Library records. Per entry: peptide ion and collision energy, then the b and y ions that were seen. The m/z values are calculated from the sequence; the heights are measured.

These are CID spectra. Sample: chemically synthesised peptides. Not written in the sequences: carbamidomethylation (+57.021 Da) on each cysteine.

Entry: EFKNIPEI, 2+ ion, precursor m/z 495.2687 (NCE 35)
260.13=2.0 = b4++
261.14=4.0 = y2+
277.12=48.0 = b2+
357.21=1.0 = y6++
358.20=100.0 = y3+
429.72=14.0 = b7++
430.75=4.0 = y7++
471.28=3.0 = y4+
632.34=15.0 = b5+
713.42=4.0 = y6+
729.39=4.0 = b6+
858.44=5.0 = b7+

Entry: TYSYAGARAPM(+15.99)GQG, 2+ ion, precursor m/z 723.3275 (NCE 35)
261.12=2.3 = y3+
265.12=4.7 = b2+
352.15=4.7 = b3+
466.22=4.7 = y10++
505.21=65.1 = y5+
515.21=4.7 = b4+
547.76=4.7 = y11++
576.24=44.2 = y6+
586.25=14.0 = b5+
591.27=46.5 = y12++
593.27=14.0 = b11++
621.78=4.7 = b12++
643.27=4.7 = b6+
672.80=7.0 = y13++
685.81=100.0 = b13++
714.31=34.9 = b7+
732.35=30.2 = y7+
803.38=11.6 = y8+
860.40=55.8 = y9+
870.41=53.5 = b8+
931.44=30.2 = y10+
941.45=69.8 = b9+
1094.50=11.6 = y11+
1181.54=11.6 = y12+
1185.54=9.3 = b11+
1242.56=4.7 = b12+

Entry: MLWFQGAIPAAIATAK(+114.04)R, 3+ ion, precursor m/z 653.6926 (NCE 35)
245.13=14.6 = b2+
330.69=3.1 = y5++
387.24=5.2 = y6++
417.26=17.7 = y2+
422.75=3.1 = y7++
431.21=31.3 = b3+
488.29=27.1 = y3+
506.80=65.6 = y9++
563.34=22.9 = y10++
578.28=20.8 = b4+
589.34=66.7 = y4+
598.86=7.3 = y11++
627.37=64.6 = y12++
660.38=43.7 = y5+
691.40=66.7 = y13++
706.34=25.0 = b5+
763.36=14.6 = b6+
764.93=63.5 = y14++
773.46=18.8 = y6+
834.40=13.5 = b7+
844.50=7.3 = y7+
857.97=100.0 = y15++
892.98=1.0 = b16++
914.52=11.5 = y16++
915.54=6.2 = y8+
947.48=36.5 = b8+
1012.59=34.4 = y9+
1115.57=4.2 = b10+
1125.67=2.1 = y10+
1186.61=13.5 = b11+
1253.73=1.0 = y12+
1299.69=1.0 = b12+

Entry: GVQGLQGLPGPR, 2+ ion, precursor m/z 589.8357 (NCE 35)
272.17=3.0 = y2+
285.16=4.0 = b3+
329.19=4.0 = y3+
342.18=2.0 = b4+
419.25=1.0 = y8++
426.25=100.0 = y4+
447.76=1.0 = y9++
455.26=20.0 = b5+
511.79=34.0 = y10++
539.33=12.0 = y5+
561.32=15.0 = y11++
583.32=3.0 = b6+
596.35=30.0 = y6+
640.34=6.0 = b7+
724.41=30.0 = y7+
753.43=61.0 = b8+
837.49=4.0 = y8+
850.48=3.0 = b9+
894.52=18.0 = y9+
907.50=2.0 = b10+
1004.55=1.0 = b11+
1022.57=1.0 = y10+

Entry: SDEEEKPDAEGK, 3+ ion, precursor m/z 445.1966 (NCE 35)
147.11=7.0 = y1+
203.07=14.0 = b2+
204.13=4.0 = y2+
308.65=7.0 = y6++
332.11=4.0 = b3+
333.18=1.0 = y3+
359.65=3.0 = b6++
372.70=6.0 = y7++
404.21=3.0 = y4+
408.17=2.0 = b7++
437.22=20.0 = y8++
461.15=8.0 = b4+
501.74=12.0 = y9++
519.24=2.0 = y5+
565.73=8.0 = b10++
566.26=100.0 = y10++
590.19=3.0 = b5+
594.24=2.0 = b11++
616.29=8.0 = y6+
623.78=12.0 = y11++
718.29=2.0 = b6+
744.39=2.0 = y7+
815.34=2.0 = b7+

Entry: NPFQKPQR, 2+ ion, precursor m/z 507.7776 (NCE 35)
175.12=7.3 = y1+
212.10=4.9 = b2+
303.18=26.8 = y2+
359.17=14.6 = b3+
400.23=63.4 = y3+
402.23=75.6 = y6++
450.76=100.0 = y7++
487.23=17.1 = b4+
528.33=34.2 = y4+
615.32=7.3 = b5+
656.38=58.5 = y5+
712.38=4.9 = b6+
803.45=17.1 = y6+
840.44=4.9 = b7+

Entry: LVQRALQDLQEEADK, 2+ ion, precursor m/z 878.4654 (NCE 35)
262.14=6.0 = y2+
333.18=10.0 = y3+
462.22=18.0 = y4+
497.32=11.0 = b4+
519.31=2.0 = b9++
568.36=7.0 = b5+
583.34=2.0 = b10++
591.26=15.0 = y5+
647.86=5.0 = b11++
681.44=26.0 = b6+
708.36=3.0 = y12++
712.38=5.0 = b12++
719.32=9.0 = y6+
747.90=3.0 = b13++
772.39=7.0 = y13++
805.41=3.0 = b14++
809.50=40.0 = b7+
832.40=69.0 = y7+
924.53=100.0 = b8+
947.43=18.0 = y8+
1037.61=35.0 = b9+
1075.49=7.0 = y9+
1165.67=37.0 = b10+
1188.57=8.0 = y10+
1259.61=9.0 = y11+
1294.71=33.0 = b11+
1415.71=1.0 = y12+
1423.75=31.0 = b12+
1494.79=19.0 = b13+
1609.82=27.0 = b14+